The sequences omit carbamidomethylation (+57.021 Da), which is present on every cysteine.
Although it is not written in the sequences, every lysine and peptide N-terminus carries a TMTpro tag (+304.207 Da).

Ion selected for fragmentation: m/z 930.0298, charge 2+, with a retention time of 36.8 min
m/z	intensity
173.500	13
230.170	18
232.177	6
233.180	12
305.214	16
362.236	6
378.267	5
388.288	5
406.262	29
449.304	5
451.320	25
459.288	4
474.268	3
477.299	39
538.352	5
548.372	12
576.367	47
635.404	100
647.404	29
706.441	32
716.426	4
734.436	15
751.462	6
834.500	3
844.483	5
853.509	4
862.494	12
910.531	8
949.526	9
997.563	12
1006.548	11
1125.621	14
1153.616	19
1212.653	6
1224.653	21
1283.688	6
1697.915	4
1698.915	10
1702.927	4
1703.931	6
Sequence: TAVASQSGFAPSK (99%)
Measured neutral mass: 1858.045 Da; Order not fixed by the main ion series: none
Assigned peaks: intact tag (305.214), a1 (378.267), b1 (406.262), a2 (449.304), y1 (451.320), b2-H2O (459.288), b2 (477.299), y2 (538.352), a3 (548.372), b3 (576.367), y3 (635.404), b4 (647.404), y4 (706.441), b5-H2O (716.426), b5 (734.436), a6 (834.500), b6-H2O (844.483), y5 (853.509), b6 (862.494), y6 (910.531), b7 (949.526), y7 (997.563), b8 (1006.548), y8 (1125.621), b9 (1153.616), y9 (1212.653), b10 (1224.653), y10 (1283.688)

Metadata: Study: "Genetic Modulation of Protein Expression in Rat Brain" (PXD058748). The sample derives from Rattus norvegicus. The sample: material: whole brain. Protease used: trypsin. Setup: Orbitrap Fusion, HCD.